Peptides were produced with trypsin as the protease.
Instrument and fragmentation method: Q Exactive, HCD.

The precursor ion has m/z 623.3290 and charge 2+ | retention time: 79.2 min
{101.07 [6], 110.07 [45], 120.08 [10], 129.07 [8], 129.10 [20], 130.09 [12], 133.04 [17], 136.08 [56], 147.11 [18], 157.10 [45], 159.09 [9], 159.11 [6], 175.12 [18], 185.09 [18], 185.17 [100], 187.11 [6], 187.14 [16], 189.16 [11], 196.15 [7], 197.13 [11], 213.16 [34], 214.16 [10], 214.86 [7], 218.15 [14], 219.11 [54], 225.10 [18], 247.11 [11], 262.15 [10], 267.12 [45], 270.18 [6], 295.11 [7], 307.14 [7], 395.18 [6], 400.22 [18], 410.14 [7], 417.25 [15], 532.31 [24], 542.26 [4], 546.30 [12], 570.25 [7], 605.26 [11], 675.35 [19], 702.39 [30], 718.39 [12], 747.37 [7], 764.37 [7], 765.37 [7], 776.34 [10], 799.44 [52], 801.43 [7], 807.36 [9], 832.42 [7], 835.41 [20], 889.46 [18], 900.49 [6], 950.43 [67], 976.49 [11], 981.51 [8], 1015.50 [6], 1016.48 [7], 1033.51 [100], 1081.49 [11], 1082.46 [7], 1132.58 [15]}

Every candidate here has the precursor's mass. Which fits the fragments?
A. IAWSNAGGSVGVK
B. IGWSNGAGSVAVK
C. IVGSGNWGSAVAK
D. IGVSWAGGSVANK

IVGSGNWGSAVAK, option C. Matching b and y ions: 2 for A, 3 for B, 11 for C and 5 for D.

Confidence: high
Marked peaks: 129.10 -> y1-H2O, 130.09 -> y1-NH3, 147.11 -> y1, 159.09 -> W immonium, 185.17 -> a2, 213.16 -> b2, 218.15 -> y2, 270.18 -> b3, 532.31 -> y6, 718.39 -> y7, 832.42 -> y8, 889.46 -> y9, 976.49 -> y10, 1015.50 -> y11-H2O, 1016.48 -> y11-NH3, 1033.51 -> y11, 1132.58 -> y12